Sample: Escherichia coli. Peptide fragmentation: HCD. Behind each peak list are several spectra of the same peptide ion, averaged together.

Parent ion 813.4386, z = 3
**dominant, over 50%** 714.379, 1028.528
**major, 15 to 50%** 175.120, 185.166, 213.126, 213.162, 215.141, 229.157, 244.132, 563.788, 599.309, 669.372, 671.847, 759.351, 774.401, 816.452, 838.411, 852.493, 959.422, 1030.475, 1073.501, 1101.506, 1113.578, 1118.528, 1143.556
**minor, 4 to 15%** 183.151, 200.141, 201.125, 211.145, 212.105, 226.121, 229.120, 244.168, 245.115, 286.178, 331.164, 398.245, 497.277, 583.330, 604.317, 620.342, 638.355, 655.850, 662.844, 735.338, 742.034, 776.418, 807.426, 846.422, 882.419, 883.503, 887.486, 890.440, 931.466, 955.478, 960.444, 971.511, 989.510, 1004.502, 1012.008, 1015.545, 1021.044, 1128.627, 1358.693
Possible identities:
* LVNAVQQDVHAILQLGEAQIEK with a sodium ion in place of a proton (+21.982 Da) (unlocalised) (99%)
Labelled peaks:
* 185.166 = a2
* 213.162 = b2
* 398.245 = b4
* 563.788 = b10++
* 599.309 = b11++
* 655.850 = b12++
* 774.401 = y7
* 776.418 = b14++
* 807.426 = p-H2O+++
* 887.486 = y8
* 890.440 = b8
* 971.511 = y17++
* 989.510 = b9
* 1015.545 = y9
* 1021.044 = y18++
* 1113.578 = y20++
* 1128.627 = y10